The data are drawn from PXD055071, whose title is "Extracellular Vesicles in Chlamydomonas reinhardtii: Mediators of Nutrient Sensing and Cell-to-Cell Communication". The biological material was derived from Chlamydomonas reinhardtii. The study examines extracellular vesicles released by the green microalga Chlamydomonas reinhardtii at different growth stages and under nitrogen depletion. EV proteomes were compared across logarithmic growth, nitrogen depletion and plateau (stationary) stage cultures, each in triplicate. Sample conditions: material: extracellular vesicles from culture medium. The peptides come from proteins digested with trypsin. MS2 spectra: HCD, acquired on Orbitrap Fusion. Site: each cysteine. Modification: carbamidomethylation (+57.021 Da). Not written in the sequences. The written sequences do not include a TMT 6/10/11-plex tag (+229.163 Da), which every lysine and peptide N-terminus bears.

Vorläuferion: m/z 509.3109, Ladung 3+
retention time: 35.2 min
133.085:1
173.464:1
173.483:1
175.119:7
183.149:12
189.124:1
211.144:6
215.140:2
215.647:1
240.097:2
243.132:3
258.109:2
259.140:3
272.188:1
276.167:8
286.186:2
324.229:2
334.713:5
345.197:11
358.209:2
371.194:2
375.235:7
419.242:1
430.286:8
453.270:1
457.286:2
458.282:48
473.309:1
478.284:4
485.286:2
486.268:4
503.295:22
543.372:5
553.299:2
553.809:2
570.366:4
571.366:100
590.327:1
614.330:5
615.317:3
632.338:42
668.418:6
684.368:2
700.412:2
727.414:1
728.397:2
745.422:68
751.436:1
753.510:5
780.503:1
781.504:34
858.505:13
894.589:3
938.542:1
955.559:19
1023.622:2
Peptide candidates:
- DIIPILEQVTR [firm]
PTMs: only the fixed ones; Elemental formula: C66[13C]4H121N16[15N]O20; Theoretical neutral mass: 1524.9078 Da; Mass error: +2.0 ppm; Cleavages seen: 10 of 10; Precursor neutral mass: 1524.911 Da; Order not shown by the fragments: none
Peak assignments:
| m/z | ion |
|---|---|
| 175.119 | y1 |
| 276.167 | y2 |
| 375.235 | y3 |
| 503.295 | y4 |
| 632.338 | y5 |
| 745.422 | y6 |
| 858.505 | y7 |
| 955.559 | y8 |
| 478.284 | y8^2+ |
| 345.197 | b1 |
| 458.282 | b2 |
| 571.366 | b3 |
| 668.418 | b4 |
| 781.504 | b5 |
| 894.589 | b6 |
| 1023.622 | b7 |
| 259.140 | y2-17 |
| 358.209 | y3-17 |
| 485.286 | y4-18 |
| 486.268 | y4-17 |
| 614.330 | y5-18 |
| 615.317 | y5-17 |
| 727.414 | y6-18 |
| 728.397 | y6-17 |
| 430.286 | a2 |
| 543.372 | a3 |
| 753.510 | a5 |
| 183.149 | internal IP-28 |
| 211.144 | internal IP |
| 215.140 | internal LE-28 |
| 240.097 | internal EQ-18 |
| 243.132 | internal LE |
| 258.109 | internal EQ |
| 324.229 | internal IIP |
| 371.194 | internal LEQ |
| 453.270 | internal PILE |